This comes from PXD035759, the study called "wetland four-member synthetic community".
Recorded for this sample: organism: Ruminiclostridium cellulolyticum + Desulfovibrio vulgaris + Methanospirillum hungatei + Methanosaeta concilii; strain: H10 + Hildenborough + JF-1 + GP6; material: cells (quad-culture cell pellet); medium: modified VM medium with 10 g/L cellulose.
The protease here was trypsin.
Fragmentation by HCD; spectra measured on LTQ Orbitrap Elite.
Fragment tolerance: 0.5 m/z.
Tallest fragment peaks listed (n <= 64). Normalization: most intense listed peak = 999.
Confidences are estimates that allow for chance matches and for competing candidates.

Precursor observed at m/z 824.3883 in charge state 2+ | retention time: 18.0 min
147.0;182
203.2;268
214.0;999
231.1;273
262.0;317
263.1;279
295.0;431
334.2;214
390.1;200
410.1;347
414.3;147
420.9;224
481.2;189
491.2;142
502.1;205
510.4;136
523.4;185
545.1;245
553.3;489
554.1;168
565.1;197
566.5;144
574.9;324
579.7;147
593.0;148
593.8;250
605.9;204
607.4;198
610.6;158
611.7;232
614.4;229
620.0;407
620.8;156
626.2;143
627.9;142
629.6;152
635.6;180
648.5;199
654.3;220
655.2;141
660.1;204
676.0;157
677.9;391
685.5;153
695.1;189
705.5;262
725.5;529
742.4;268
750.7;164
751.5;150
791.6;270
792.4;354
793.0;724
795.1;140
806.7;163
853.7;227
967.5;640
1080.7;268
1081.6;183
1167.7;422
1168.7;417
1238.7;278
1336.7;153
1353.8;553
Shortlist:
1. FM[Oxidation]DASINQATYKDK, probability 99%
Modifications: oxidation on M2; Chemical formula: C71H110N18O25S; Calculated monoisotopic mass: 1646.7610 Da; Bonds covered: 12 of 13; Protein match: Extracellular solute-binding protein family 1 (Ccel_1133, B8HZZ0); Protein positions: 149-162; Measured neutral mass: 1646.762 Da; Stretches of unproven order: F1-M2
Peak identities: y1 at 147.0; y2 at 262.0; b2 at 295.0; y3 at 390.1; b3 at 410.1; b4 at 481.2; y4 at 553.3; y4 M+1 at 554.1; y11²⁺ at 620.0; y5 at 654.3; y6 at 725.5; y7 at 853.7; y8 at 967.5; y9 at 1080.7; y9 M+1 at 1081.6; y10 at 1167.7; y11 at 1238.7; y12-NH3 at 1336.7; y12 at 1353.8